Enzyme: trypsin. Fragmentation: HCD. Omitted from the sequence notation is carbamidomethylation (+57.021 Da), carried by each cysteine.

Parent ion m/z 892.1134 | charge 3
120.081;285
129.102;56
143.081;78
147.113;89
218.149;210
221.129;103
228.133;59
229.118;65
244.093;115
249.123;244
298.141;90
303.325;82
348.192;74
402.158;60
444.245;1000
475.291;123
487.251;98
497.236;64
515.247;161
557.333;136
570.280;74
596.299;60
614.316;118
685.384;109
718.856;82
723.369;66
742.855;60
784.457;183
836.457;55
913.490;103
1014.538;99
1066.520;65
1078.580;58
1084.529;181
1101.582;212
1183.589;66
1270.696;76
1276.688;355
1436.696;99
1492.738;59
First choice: AASDGIVNENLVENFSTEVQIPEAK
Match probability: 99%
Other candidates: none
Modifications: none
Chemical formula: C115H184N30O43
Theoretical neutral mass: 2673.3134 Da
Precursor mass error: +1.9 ppm
Matched intensity: 70%
Bonds covered: 15 of 24
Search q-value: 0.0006
Specificity: one end was not made by the enzyme
Residues whose order the peaks leave open: S3-G5, N8-L11, E13-F15, P22-E23
Explained peaks: F immonium at 120.08, y1-H2O at 129.10, b2 at 143.08, y1 at 147.11, y2 at 218.15, NL internal at 228.13, VE internal at 229.12, NE internal at 244.09, PEA internal at 298.14, b5 at 402.16, y4 at 444.25, a6 at 487.25, b6-H2O at 497.24, b6 at 515.25, y5 at 557.33, b7-H2O at 596.30, b7 at 614.32, y6 at 685.38, y7 at 784.46, y8 at 913.49, y9 at 1014.54, b11-H2O at 1066.52, b11 at 1084.53, y10 at 1101.58, b12 at 1183.59